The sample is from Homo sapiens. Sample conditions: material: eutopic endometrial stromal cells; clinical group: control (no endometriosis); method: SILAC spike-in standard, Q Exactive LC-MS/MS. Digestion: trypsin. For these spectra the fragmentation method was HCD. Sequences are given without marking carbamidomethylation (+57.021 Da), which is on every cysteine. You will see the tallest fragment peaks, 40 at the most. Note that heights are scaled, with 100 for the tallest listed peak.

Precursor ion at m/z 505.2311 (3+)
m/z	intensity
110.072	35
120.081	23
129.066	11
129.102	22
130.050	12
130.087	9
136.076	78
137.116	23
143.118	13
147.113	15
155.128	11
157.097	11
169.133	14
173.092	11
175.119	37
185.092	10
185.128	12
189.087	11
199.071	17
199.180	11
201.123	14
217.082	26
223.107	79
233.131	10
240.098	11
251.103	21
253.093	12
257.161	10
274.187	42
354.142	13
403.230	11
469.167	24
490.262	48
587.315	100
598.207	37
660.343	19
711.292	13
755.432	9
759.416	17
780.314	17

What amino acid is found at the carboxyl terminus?
R (arginine).

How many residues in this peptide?
Peptide length = 13 residues.

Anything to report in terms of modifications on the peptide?
Yes. On the peptide: deamidation on Q5.

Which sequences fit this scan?
DTHDQ[Deamidated]LSEPSEVR
P(correct): 99%
Other possibilities: -

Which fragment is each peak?
175.119 (y1), 274.187 (y2), 403.230 (y3), 490.262 (y4), 587.315 (y5), 217.082 (b2), 354.142 (b3), 469.167 (b4), 598.207 (b5), 711.292 (b6), 257.161 (y2-NH3), 199.071 (b2-H2O), 780.314 (b7-H2O), 189.087 (a2), 157.097 (int PS-CO), 185.092 (int PS), 201.123 (int LS), 253.093 (int HD), 110.072 (H immonium)

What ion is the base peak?
The signal at m/z 587.315 corresponds to y5, namely the last 5 residues (PSEVR), charge 1+.